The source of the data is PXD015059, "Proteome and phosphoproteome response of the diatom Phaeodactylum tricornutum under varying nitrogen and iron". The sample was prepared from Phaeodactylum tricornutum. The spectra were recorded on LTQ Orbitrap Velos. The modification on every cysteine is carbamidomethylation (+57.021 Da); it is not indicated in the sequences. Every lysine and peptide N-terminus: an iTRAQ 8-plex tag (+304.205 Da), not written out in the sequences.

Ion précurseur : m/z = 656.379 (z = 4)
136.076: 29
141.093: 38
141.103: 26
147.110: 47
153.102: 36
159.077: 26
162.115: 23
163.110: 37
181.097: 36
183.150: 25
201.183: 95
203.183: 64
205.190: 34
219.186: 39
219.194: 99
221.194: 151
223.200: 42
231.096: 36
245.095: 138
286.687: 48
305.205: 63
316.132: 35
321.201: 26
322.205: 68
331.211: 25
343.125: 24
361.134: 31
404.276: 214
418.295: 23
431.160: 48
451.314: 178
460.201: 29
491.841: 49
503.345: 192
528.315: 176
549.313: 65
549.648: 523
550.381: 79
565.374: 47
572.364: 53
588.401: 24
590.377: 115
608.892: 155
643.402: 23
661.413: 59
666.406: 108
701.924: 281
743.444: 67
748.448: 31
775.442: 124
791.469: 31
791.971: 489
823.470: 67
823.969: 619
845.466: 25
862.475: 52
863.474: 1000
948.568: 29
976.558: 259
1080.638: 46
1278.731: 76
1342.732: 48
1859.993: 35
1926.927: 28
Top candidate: VVSASDIPM(ox)ADSFKVK (confidence 95%)
Formula: C96[13C]21H196N27[15N]3O34S
Calculated mass: 2621.4867 Da
Backbone bonds with an ion: 15 of 15
What each peak is:
* 159.077 = internal SA
* 245.095 = internal PM(ox)
* 305.205 = intact tag
* 316.132 = internal PM(ox)A
* 361.134 = internal SASD
* 404.276 = b_1
* 431.160 = internal PM(ox)AD
* 451.314 = y_1
* 491.841 = y_3^2+
* 503.345 = b_2
* 549.648 = y_9^3+
* 550.381 = y_2
* 565.374 = y_4^2+
* 572.364 = b_3-18
* 590.377 = b_3
* 608.892 = y_5^2+
* 643.402 = b_4-18
* 661.413 = b_4
* 666.406 = y_6^2+
* 701.924 = y_7^2+
* 743.444 = y_8-64^2+
* 748.448 = b_5
* 775.442 = y_8^2+
* 791.971 = y_9-64^2+
* 823.969 = y_9^2+
* 845.466 = b_6-18
* 863.474 = b_6
* 948.568 = a_7
* 976.558 = b_7